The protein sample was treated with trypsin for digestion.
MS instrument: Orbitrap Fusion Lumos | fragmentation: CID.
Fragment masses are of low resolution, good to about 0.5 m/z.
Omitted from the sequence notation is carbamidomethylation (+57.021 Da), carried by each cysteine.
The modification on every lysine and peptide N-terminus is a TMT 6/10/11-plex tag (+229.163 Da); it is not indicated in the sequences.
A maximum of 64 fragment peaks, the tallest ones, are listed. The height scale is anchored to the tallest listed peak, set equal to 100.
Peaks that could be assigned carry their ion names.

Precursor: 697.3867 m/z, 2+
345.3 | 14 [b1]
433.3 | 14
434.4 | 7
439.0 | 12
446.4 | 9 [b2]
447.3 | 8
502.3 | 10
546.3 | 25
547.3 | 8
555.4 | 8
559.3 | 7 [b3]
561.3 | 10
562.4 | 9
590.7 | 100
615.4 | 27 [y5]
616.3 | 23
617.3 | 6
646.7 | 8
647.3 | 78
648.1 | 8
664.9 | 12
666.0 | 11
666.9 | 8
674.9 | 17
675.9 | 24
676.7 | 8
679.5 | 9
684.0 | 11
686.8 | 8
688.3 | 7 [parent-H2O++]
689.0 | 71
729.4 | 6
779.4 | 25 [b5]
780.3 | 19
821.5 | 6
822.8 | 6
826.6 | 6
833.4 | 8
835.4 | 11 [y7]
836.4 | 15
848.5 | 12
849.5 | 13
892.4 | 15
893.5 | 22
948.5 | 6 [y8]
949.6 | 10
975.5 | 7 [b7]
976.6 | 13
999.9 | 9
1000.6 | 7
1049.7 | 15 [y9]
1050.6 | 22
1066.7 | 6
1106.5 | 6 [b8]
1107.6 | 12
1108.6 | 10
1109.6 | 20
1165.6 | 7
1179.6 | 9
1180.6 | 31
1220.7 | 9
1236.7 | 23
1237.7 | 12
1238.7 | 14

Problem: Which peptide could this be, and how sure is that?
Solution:
  DTIGYPVMIR, probability 99%

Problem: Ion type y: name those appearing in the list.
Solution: y5, y7, y8 and y9.